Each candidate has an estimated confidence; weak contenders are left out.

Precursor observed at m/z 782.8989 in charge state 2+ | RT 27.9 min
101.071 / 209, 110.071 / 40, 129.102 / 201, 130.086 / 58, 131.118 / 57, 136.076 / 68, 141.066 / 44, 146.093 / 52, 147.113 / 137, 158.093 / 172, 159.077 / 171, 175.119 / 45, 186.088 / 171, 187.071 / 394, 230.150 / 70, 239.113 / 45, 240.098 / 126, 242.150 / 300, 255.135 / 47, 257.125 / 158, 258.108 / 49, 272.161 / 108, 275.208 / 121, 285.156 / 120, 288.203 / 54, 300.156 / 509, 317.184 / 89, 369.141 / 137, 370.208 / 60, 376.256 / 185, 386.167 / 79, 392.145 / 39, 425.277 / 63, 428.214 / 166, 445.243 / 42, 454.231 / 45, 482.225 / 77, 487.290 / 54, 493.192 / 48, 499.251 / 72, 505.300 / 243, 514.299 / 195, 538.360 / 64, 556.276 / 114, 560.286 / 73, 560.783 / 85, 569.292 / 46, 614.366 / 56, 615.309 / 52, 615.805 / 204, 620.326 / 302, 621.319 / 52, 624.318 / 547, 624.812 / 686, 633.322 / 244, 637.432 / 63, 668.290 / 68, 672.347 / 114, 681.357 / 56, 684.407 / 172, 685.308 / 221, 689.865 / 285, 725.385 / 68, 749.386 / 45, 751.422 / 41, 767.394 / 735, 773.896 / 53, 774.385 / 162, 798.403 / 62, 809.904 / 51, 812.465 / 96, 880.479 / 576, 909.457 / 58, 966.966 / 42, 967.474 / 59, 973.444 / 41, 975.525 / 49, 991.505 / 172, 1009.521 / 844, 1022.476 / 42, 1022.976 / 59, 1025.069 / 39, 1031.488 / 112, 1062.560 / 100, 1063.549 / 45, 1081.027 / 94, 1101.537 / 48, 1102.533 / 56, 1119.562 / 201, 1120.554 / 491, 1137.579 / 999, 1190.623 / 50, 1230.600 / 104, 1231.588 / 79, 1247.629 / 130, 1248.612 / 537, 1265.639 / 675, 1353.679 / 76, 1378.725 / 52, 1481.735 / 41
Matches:
  DAIQQEIFDETKK (99%)
Modifications: none
Explained intensity: 75%
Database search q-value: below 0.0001
Protein: Band 7 protein (Celly_2960, F0RCP5)
Location: 146-158
Organism: Cellulophaga lytica
Order taken from the database: none
Matched peaks: 147.113 y_1 | 275.208 y_2 | 376.256 y_3 | 505.300 y_4 | 620.326 y_5 | 767.394 y_6 | 880.479 y_7 | 1009.521 y_8 | 1137.579 y_9 | 569.292 y_9++ | 1265.639 y_10 | 633.322 y_10++ | 1378.725 y_11 | 689.865 y_11++ | 725.385 y_12++ | 187.071 b_2 | 300.156 b_3 | 428.214 b_4 | 556.276 b_5 | 798.403 b_7 | 129.102 y_1-H2O | 130.086 y_1-NH3 | 487.290 y_4-H2O | 749.386 y_6-H2O | 991.505 y_8-H2O | 1119.562 y_9-H2O | 1120.554 y_9-NH3 | 560.286 y_9-H2O++ | 560.783 y_9-NH3++ | 1247.629 y_10-H2O | 1248.612 y_10-NH3 | 624.318 y_10-H2O++ | 624.812 y_10-NH3++ | 681.357 y_11-NH3++ | 668.290 b_6-NH3 | 159.077 a_2 | 272.161 a_3 | 773.896 precursor-H2O++ | 774.385 precursor-NH3++ | 230.150 int(TK) | 240.098 int(QE-H2O) | 242.150 int(IQ) | 257.125 int(QQ) | 258.108 int(QE) | 370.208 int(IQQ) | 386.167 int(QQE) | 392.145 int(FDE) | 493.192 int(FDET) | 499.251 int(IQQE) | 101.071 imm. Q

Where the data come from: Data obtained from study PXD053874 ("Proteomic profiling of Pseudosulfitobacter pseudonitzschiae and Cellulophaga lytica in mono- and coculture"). The study's record names Cellulophaga lytica and Pseudosulfitobacter pseudonitzschiae. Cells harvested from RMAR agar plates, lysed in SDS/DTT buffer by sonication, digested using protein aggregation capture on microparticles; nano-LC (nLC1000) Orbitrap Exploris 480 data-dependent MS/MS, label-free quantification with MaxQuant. Digest: trypsin. Fragmentation was carried out by HCD, with Orbitrap Exploris 480 as the instrument.